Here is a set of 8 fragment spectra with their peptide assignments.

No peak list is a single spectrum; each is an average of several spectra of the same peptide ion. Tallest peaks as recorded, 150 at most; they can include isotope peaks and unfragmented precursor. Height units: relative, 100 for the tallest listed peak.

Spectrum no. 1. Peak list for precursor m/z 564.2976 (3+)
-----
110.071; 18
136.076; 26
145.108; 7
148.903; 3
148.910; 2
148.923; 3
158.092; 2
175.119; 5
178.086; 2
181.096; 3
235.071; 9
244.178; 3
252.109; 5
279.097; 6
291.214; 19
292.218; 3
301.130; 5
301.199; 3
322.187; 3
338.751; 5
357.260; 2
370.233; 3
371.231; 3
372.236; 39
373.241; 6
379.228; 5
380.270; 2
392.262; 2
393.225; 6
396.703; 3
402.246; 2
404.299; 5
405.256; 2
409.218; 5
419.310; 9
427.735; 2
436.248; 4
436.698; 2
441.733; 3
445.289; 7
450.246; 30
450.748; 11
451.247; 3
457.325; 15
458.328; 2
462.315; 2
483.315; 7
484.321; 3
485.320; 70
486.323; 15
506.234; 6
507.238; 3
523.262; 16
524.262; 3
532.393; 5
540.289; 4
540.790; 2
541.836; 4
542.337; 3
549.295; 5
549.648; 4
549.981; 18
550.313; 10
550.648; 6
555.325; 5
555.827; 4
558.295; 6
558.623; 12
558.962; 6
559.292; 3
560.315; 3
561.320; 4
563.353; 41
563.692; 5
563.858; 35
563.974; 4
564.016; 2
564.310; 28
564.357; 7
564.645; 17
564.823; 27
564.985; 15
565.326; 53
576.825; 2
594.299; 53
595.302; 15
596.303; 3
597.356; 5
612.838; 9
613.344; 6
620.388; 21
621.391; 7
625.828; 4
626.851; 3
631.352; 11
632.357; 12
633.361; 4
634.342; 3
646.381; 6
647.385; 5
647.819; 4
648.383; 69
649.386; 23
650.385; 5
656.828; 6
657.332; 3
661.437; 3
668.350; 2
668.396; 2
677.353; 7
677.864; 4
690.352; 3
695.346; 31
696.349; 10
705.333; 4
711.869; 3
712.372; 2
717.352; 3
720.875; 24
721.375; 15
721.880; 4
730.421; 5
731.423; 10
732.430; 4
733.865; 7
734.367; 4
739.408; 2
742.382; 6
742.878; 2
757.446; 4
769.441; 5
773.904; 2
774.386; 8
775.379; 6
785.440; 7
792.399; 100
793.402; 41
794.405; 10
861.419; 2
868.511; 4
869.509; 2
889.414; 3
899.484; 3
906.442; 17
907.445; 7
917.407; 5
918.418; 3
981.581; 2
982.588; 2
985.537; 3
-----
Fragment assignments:
175.119  y(1)
322.187  y(2)
409.218  y(3)
523.262  y(4)
594.299  y(5)
695.346  y(6)
792.399  y(7)
396.703  y(7)++
906.442  y(8)
244.178  b(1)
372.236  b(2)
485.320  b(3)
648.383  b(4)
785.440  b(5)
393.225  b(5)++
899.484  b(6)
450.246  b(6)++
549.295  b(8)++
158.092  y(1)-NH3
506.234  y(4)-NH3
774.386  y(7)-H2O
775.379  y(7)-NH3
889.414  y(8)-NH3
631.352  b(4)-NH3
441.733  b(6)-NH3++
540.289  b(8)-H2O++
457.325  a(3)
620.388  a(4)
757.446  a(5)
558.295  parent-H2O+++
558.623  parent-NH3+++
252.109  internal HN
301.130  internal YH
110.071  H immonium
136.076  Y immonium
145.108  intact tag
373.241  b(2) M+1
450.748  b(6)++ M+1
451.247  b(6)++ M+2
458.328  a(3) M+1
486.323  b(3) M+1
507.238  y(4)-NH3 M+1
524.262  y(4) M+1
540.790  b(8)-H2O++ M+1
558.962  parent-NH3+++ M+1
559.292  parent-NH3+++ M+2
595.302  y(5) M+1
596.303  y(5) M+2
621.391  a(4) M+1
649.386  b(4) M+1
650.385  b(4) M+2
696.349  y(6) M+1
793.402  y(7) M+1
794.405  y(7) M+2
907.445  y(8) M+1
Match: [+144.1021]-VQIYHNPTANSFR (very high)

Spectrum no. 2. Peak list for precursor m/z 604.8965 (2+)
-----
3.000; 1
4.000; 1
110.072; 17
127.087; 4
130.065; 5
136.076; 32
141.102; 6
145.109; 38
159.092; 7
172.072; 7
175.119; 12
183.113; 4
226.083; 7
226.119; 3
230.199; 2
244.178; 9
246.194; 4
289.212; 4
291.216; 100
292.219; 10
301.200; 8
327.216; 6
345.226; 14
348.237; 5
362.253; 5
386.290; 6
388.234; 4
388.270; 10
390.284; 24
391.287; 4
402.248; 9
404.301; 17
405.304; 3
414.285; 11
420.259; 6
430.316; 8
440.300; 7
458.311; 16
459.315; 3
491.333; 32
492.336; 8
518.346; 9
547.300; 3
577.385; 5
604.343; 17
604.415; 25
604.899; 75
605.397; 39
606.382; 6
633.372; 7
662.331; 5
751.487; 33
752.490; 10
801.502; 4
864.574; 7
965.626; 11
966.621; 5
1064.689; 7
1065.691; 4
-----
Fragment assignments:
291.216  y(1)
390.284  y(2)
491.333  y(3)
751.487  y(5)
864.574  y(6)
965.626  y(7)
244.178  b(1)
345.226  b(2)
458.311  b(3)
327.216  b(2)-H2O
440.300  b(3)-H2O
801.502  b(6)-H2O
430.316  a(3)
604.899  parent++
145.109  intact tag
292.219  y(1) M+1
391.287  y(2) M+1
459.315  b(3) M+1
492.336  y(3) M+1
605.397  parent++ M+1
752.490  y(5) M+1
966.621  y(7) M+1
Match: [+144.1021]-VTIFLTVK[+144.1021] (very high)

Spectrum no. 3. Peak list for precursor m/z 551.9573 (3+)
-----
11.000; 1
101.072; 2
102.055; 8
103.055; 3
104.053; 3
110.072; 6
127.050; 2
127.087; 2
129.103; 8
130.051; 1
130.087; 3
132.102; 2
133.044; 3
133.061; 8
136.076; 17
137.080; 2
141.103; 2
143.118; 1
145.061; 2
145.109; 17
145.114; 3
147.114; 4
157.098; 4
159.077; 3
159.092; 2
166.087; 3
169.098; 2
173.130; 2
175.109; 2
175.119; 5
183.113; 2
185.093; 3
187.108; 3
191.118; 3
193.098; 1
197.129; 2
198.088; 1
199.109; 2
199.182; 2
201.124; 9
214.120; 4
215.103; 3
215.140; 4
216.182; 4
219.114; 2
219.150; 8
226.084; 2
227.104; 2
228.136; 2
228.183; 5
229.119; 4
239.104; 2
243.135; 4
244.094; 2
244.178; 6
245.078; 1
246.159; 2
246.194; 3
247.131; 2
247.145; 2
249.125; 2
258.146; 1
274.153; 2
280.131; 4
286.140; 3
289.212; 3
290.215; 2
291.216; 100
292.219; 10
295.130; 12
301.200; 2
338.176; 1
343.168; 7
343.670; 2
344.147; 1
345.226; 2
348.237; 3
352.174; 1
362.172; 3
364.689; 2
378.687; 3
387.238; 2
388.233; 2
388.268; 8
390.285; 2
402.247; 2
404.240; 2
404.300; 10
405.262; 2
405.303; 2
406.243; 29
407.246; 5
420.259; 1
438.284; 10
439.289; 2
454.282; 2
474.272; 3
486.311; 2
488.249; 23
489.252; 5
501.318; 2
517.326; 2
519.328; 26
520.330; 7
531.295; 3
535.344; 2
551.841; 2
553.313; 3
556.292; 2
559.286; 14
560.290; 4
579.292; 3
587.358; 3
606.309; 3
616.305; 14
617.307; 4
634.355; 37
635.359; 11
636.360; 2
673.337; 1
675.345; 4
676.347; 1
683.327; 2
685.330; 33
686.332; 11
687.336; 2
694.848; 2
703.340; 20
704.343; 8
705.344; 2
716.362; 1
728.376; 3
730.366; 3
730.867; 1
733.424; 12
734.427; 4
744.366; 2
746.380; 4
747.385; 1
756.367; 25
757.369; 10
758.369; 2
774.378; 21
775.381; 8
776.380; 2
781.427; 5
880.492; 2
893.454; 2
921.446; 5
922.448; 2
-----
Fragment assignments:
291.216  y(1)
406.243  y(2)
519.328  y(3)
634.355  y(4)
733.424  y(5)
880.492  y(6)
244.178  b(1)
488.249  b(3)
559.286  b(4)
616.305  b(5)
703.340  b(6)
774.378  b(7)
921.446  b(8)
388.233  y(2)-H2O
501.318  y(3)-H2O
685.330  b(6)-H2O
756.367  b(7)-H2O
216.182  a(1)
345.226  a(2)
531.295  a(4)
675.345  a(6)
746.380  a(7)
893.454  a(8)
127.050  internal GS-H2O
145.061  internal GS
159.077  internal SA
187.108  internal VD-CO
191.118  internal AF-CO
201.124  internal DL-CO
215.103  internal VD
219.114  internal AF
219.150  internal FV-CO
229.119  internal DL
244.094  internal DAG
245.078  internal ED
247.145  internal FV
344.147  internal DLD
362.172  internal FVD
102.055  E immonium
145.109  intact tag
292.219  y(1) M+1
407.246  y(2) M+1
489.252  b(3) M+1
520.330  y(3) M+1
560.290  b(4) M+1
617.307  b(5) M+1
635.359  y(4) M+1
636.360  y(4) M+2
676.347  a(6) M+1
686.332  b(6)-H2O M+1
687.336  b(6)-H2O M+2
704.343  b(6) M+1
705.344  b(6) M+2
734.427  y(5) M+1
747.385  a(7) M+1
757.369  b(7)-H2O M+1
758.369  b(7)-H2O M+2
775.381  b(7) M+1
776.380  b(7) M+2
922.448  b(8) M+1
Match: [+144.1021]-VEDAGSAFVDLDK[+144.1021] (very high)

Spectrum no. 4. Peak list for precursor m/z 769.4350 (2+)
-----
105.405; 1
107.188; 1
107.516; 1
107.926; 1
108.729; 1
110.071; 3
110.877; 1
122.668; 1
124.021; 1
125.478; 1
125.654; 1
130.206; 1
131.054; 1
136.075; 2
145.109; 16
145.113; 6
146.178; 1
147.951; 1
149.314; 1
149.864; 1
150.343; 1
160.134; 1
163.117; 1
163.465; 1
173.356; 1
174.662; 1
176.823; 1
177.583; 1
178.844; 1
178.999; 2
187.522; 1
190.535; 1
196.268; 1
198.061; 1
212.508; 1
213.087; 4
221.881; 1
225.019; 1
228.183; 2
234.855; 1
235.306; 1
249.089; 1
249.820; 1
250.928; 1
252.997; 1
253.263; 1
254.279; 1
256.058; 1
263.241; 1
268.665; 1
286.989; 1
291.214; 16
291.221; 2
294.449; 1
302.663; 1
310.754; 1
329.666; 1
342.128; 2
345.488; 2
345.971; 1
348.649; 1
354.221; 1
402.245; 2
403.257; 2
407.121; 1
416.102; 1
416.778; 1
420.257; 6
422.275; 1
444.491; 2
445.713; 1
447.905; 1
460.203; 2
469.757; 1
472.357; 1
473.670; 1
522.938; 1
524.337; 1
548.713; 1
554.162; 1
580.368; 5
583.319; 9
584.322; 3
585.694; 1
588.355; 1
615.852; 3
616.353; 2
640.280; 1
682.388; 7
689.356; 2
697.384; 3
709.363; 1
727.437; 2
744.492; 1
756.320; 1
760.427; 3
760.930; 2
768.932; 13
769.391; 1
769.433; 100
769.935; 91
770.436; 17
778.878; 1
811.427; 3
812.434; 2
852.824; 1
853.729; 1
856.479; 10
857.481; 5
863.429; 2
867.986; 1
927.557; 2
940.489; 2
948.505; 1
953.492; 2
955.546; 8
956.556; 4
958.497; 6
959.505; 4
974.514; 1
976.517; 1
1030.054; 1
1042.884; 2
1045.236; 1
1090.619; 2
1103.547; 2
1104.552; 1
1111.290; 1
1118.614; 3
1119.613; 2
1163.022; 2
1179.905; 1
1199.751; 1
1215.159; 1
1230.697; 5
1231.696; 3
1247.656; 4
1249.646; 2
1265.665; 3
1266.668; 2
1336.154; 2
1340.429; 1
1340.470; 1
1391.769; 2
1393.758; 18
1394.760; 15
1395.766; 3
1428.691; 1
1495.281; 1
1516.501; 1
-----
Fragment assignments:
291.214  y(1)
420.257  y(2)
583.319  y(3)
682.388  y(4)
811.427  y(5)
958.497  y(6)
1230.697  y(7)
615.852  y(7)++
580.368  b(2)
727.437  b(3)
856.479  b(4)
955.546  b(5)
1118.614  b(6)
1247.656  b(7)
402.245  y(2)-H2O
940.489  y(6)-H2O
927.557  a(5)
1090.619  a(6)
760.427  parent-H2O++
769.433  parent++
136.075  Y immonium
145.109  intact tag
584.322  y(3) M+1
616.353  y(7)++ M+1
760.930  parent-H2O++ M+1
769.935  parent++ M+1
770.436  parent++ M+2
812.434  y(5) M+1
857.481  b(4) M+1
956.556  b(5) M+1
959.505  y(6) M+1
1119.613  b(6) M+1
1231.696  y(7) M+1
Match: [+144.1021]-YK[+144.1021]FEVYEK[+144.1021] (very high)

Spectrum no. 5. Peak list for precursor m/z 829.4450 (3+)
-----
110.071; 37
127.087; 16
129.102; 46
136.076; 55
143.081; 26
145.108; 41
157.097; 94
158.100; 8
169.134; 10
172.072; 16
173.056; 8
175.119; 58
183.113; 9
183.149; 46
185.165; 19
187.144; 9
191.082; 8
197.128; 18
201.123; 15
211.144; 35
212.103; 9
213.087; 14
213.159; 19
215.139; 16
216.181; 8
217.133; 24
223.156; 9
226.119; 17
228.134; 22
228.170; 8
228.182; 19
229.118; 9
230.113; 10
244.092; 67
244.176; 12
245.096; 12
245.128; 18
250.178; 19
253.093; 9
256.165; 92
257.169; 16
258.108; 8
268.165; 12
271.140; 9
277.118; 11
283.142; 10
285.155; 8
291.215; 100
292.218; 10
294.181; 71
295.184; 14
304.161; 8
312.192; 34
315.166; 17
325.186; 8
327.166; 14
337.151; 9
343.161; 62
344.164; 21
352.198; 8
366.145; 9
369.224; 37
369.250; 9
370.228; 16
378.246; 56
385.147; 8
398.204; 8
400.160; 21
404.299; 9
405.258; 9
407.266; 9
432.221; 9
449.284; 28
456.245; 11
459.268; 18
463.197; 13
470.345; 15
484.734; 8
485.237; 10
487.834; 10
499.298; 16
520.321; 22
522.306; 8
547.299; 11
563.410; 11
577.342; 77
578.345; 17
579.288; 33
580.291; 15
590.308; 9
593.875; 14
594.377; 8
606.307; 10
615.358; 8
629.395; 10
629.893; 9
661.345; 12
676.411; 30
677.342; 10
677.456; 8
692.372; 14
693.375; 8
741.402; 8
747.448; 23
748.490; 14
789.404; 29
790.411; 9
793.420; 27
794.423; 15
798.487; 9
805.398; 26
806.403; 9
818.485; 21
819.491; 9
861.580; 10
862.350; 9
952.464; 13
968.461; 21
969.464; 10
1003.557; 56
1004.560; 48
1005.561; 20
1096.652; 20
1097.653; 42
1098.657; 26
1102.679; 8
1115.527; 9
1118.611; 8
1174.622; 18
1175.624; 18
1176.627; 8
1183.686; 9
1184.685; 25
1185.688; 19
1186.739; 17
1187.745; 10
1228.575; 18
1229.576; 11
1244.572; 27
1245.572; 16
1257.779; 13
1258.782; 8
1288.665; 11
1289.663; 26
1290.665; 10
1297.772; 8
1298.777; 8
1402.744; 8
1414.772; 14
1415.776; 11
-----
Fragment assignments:
291.215  y(1)
378.246  y(2)
449.284  y(3)
520.321  y(4)
577.342  y(5)
676.411  y(6)
747.448  y(7)
818.485  y(8)
244.176  b(1)
459.268  b(3)
606.307  b(4)
677.342  b(5)
805.398  b(6)
968.461  b(7)
1115.527  b(8)
1244.572  b(9)
741.402  b(6)-CH4SO
216.181  a(1)
212.103  internal AAS-H2O
228.134  internal AVG
230.113  internal AAS
256.165  internal LAA
294.181  internal PLT-H2O
312.192  internal PLT
136.076  Y immonium
145.108  intact tag
257.169  internal LAA M+1
292.218  y(1) M+1
295.184  internal PLT-H2O M+1
578.345  y(5) M+1
806.403  b(6) M+1
819.491  y(8) M+1
969.464  b(7) M+1
1245.572  b(9) M+1
Match: [+144.1021]-VSQM[+15.9949]AQYFEPLTLAAVGAASK[+144.1021] (very high)

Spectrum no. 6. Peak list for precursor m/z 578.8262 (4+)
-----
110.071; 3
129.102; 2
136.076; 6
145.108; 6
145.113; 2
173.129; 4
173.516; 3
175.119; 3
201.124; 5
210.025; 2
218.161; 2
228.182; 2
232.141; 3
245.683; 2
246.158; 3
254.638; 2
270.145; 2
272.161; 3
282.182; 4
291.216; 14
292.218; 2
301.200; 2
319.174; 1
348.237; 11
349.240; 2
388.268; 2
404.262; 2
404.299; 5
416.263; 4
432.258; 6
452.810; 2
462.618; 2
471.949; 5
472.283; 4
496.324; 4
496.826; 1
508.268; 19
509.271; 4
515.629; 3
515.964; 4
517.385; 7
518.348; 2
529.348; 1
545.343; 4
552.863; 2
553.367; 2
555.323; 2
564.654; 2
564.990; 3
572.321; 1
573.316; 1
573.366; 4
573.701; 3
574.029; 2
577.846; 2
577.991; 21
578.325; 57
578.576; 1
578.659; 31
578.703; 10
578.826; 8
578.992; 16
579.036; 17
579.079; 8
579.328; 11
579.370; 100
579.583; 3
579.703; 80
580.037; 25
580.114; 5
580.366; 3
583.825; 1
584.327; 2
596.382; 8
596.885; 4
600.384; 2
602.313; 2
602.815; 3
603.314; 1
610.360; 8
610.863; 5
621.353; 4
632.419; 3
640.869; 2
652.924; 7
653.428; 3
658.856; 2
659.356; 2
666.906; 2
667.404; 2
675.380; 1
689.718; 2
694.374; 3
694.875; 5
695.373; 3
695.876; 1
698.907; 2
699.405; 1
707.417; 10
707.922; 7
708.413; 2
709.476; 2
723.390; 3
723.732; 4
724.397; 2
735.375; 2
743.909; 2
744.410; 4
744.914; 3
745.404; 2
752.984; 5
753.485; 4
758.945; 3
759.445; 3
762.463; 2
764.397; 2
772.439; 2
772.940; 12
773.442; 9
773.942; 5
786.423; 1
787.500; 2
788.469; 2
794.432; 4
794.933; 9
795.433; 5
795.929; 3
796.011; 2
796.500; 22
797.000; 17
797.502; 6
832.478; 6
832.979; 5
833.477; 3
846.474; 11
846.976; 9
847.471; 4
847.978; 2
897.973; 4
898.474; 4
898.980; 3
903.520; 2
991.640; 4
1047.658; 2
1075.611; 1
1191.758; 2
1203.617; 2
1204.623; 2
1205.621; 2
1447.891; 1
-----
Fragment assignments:
291.216  y(1)
348.237  y(2)
508.268  y(3)
254.638  y(3)++
621.353  y(4)
764.397  y(11)++
897.973  y(14)++
689.718  y(15)+++
246.158  b(1)
707.417  b(10)++
471.949  b(10)+++
772.940  b(11)++
515.629  b(11)+++
846.474  b(12)++
564.654  b(12)+++
698.907  b(10)-NH3++
218.161  a(1)
578.826  parent++++
272.161  internal GLT
145.108  intact tag
292.218  y(1) M+1
349.240  y(2) M+1
472.283  b(10)+++ M+1
509.271  y(3) M+1
515.964  b(11)+++ M+1
564.990  b(12)+++ M+1
579.079  parent++++ M+1
579.328  parent++++ M+2
579.583  parent++++ M+3
699.405  b(10)-NH3++ M+1
707.922  b(10)++ M+1
708.413  b(10)++ M+2
773.442  b(11)++ M+1
773.942  b(11)++ M+2
846.976  b(12)++ M+1
847.471  b(12)++ M+2
847.978  b(12)++ M+3
898.474  y(14)++ M+1
898.980  y(14)++ M+2
Match: [+144.1021]-TK[+144.1021]PGLTERLEMFIC[+57.0215]GK[+144.1021] (very high)

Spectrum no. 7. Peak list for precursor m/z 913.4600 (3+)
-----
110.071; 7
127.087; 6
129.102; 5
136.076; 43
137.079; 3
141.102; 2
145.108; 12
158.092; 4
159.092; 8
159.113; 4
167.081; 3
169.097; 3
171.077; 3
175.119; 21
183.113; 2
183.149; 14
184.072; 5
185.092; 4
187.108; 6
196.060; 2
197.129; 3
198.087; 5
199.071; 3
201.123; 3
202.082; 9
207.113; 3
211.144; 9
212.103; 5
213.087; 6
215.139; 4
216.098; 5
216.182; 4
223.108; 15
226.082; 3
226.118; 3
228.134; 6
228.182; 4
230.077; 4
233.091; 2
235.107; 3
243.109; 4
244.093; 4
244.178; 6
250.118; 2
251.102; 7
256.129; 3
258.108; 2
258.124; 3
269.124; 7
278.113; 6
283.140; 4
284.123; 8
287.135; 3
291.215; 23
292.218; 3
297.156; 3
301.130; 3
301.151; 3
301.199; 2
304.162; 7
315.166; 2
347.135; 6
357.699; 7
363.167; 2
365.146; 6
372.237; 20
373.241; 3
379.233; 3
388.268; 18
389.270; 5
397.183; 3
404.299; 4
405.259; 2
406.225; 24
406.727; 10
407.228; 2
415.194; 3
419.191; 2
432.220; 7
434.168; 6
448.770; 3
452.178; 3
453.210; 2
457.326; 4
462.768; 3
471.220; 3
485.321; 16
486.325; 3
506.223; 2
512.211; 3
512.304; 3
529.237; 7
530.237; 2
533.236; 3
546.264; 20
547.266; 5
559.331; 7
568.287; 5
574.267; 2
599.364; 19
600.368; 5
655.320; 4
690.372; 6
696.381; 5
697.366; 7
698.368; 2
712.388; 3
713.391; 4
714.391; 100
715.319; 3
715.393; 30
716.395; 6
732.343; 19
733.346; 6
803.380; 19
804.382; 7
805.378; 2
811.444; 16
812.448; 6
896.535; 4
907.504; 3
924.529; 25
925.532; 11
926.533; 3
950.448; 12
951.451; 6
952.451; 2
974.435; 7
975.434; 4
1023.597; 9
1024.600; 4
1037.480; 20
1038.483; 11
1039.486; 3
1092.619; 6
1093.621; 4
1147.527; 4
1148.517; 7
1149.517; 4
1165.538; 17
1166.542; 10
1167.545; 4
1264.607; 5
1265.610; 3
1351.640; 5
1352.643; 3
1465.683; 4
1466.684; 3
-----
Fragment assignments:
175.119  y(1)
304.162  y(2)
432.220  y(3)
546.264  y(4)
732.343  y(5)
803.380  y(6)
950.448  y(7)
1037.480  y(8)
1165.538  y(9)
1264.607  y(10)
1351.640  y(11)
1465.683  y(12)
244.178  b(1)
372.237  b(2)
485.321  b(3)
599.364  b(4)
714.391  b(5)
811.444  b(6)
924.529  b(7)
1023.597  b(8)
158.092  y(1)-NH3
287.135  y(2)-NH3
415.194  y(3)-NH3
529.237  y(4)-NH3
715.319  y(5)-NH3
1147.527  y(9)-H2O
1148.517  y(9)-NH3
574.267  y(9)-H2O++
696.381  b(5)-H2O
697.366  b(5)-NH3
907.504  b(7)-NH3
1092.619  b(9)-H2O
216.182  a(1)
457.326  a(3)
896.535  a(7)
159.113  internal VS-CO
169.097  internal VS-H2O
183.149  internal PI-CO
184.072  internal NS-H2O
185.092  internal DP-CO
187.108  internal VS
198.087  internal QS-H2O
202.082  internal NS
207.113  internal SF-CO
211.144  internal PI
213.087  internal DP
216.098  internal QS
223.108  internal SY-CO
228.134  internal LN
230.077  internal ND
233.091  internal SY-H2O
235.107  internal SF
243.109  internal NQ
250.118  internal YN-CO
251.102  internal SY
258.108  internal QE
258.124  internal AW
278.113  internal YN
283.140  internal NSV-H2O
297.156  internal SVQ-H2O
301.130  internal WN
301.151  internal NSV
315.166  internal SVQ
347.135  internal SYN-H2O
363.167  internal QSF
365.146  internal SYN
452.178  internal SYNS
471.220  internal QLND
136.076  Y immonium
159.092  W immonium
145.108  intact tag
137.079  Y immonium M+1
373.241  b(2) M+1
486.325  b(3) M+1
530.237  y(4)-NH3 M+1
547.266  y(4) M+1
600.368  b(4) M+1
698.368  b(5)-NH3 M+1
715.393  b(5) M+1
716.395  b(5) M+2
733.346  y(5) M+1
804.382  y(6) M+1
805.378  y(6) M+2
812.448  b(6) M+1
925.532  b(7) M+1
926.533  b(7) M+2
951.451  y(7) M+1
952.451  y(7) M+2
1024.600  b(8) M+1
1038.483  y(8) M+1
1039.486  y(8) M+2
1093.621  b(9)-H2O M+1
1149.517  y(9)-NH3 M+1
1166.542  y(9) M+1
1167.545  y(9) M+2
1265.610  y(10) M+1
1352.643  y(11) M+1
1466.684  y(12) M+1
Match: [+144.1021]-VQLNDPIVSYNSVQSFAWNQER (very high)

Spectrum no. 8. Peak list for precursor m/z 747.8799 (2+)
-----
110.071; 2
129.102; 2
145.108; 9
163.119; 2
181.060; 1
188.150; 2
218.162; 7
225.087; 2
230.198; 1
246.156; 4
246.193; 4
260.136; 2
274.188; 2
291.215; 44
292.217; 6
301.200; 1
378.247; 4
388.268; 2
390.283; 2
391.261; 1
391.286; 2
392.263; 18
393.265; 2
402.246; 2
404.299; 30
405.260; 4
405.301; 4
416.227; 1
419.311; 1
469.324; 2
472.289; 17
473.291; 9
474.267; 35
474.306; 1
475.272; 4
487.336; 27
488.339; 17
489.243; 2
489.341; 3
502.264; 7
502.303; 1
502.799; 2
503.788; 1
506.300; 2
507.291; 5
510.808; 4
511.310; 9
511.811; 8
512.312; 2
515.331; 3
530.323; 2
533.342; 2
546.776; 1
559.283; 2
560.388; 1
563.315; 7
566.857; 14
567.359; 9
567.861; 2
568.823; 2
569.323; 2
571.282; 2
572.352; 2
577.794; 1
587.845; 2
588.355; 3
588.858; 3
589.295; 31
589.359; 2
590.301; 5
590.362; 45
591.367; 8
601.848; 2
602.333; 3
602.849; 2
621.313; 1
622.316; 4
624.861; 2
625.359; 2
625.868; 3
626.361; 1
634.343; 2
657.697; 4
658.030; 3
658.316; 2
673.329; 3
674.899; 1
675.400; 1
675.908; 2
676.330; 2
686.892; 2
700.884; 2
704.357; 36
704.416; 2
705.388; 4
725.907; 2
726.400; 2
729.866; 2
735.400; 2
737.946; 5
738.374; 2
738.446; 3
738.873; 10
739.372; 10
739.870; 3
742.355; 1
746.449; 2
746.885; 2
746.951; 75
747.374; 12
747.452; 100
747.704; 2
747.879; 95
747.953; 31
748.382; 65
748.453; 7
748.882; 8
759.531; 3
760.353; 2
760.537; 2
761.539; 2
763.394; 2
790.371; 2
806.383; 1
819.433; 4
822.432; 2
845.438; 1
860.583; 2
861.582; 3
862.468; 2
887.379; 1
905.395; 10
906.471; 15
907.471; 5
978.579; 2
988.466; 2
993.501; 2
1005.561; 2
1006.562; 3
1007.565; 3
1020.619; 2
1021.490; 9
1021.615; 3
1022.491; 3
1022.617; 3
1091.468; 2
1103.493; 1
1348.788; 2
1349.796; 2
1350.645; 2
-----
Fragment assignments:
291.215  y(1)
404.299  y(2)
533.342  y(3)
590.362  y(4)
705.388  y(5)
819.433  y(6)
906.471  y(7)
1021.490  y(8)
246.156  b(1)
474.267  b(3)
589.295  b(4)
676.330  b(5)
790.371  b(6)
905.395  b(7)
1091.468  b(9)
274.188  y(1)-NH3
515.331  y(3)-H2O
572.352  y(4)-H2O
571.282  b(4)-H2O
658.316  b(5)-H2O
887.379  b(7)-H2O
218.162  a(1)
738.873  parent-H2O++
747.879  parent++
145.108  intact tag
292.217  y(1) M+1
405.301  y(2) M+1
475.272  b(3) M+1
590.301  b(4) M+1
591.367  y(4) M+1
739.372  parent-H2O++ M+1
739.870  parent-H2O++ M+2
748.382  parent++ M+1
748.882  parent++ M+2
907.471  y(7) M+1
1022.491  y(8) M+1
Match: [+144.1021]-TLDDSNDGELK[+144.1021] (very high)

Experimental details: Source organism: Plasmodium falciparum. Ions fragmented via HCD.